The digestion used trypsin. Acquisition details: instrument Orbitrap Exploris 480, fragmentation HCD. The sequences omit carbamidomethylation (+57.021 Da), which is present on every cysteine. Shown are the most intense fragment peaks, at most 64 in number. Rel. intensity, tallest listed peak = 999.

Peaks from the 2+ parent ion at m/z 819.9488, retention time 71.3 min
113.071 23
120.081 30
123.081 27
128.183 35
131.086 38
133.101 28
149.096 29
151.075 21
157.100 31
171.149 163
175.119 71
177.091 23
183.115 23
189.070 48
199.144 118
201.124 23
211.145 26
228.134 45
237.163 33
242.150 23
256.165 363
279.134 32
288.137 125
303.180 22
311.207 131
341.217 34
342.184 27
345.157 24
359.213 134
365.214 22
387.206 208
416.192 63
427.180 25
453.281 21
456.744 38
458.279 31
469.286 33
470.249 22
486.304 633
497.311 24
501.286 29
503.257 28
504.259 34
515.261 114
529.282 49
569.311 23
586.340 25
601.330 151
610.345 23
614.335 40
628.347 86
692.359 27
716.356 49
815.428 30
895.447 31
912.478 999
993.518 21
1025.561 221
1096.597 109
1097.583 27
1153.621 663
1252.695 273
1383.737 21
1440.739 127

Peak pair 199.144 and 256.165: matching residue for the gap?
Taking the difference yields 57.021, in agreement with glycine (G), residue mass 57.021.

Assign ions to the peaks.
mz,ion
175.12,y1
486.30,y4
601.33,y5
716.36,y6
815.43,y7
912.48,y8
456.74,y8^2+
1025.56,y9
1096.60,y10
1153.62,y11
1252.70,y12
1383.74,y13
1440.74,y14
199.14,b2
256.17,b3
387.21,b4
614.34,b7
895.45,y8-17
171.15,a2
359.21,a4
586.34,a7
189.07,internal GM
211.15,internal LP
228.13,internal VGA
242.15,internal GAL
288.14,internal VGM
341.22,internal VGAL
345.16,internal GMVG
427.18,internal PVDD

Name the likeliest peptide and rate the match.
  VVGMVGALPVDDPTLR - 0.99

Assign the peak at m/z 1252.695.
m/z 1252.695 is identified as y12, representing the last 12 residues (VGALPVDDPTLR), charge 1+.

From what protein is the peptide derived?
N-acetyltransferase 8 (NAT8, Q9UHE5), residues 118 to 133.

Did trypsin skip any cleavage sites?
No site was missed.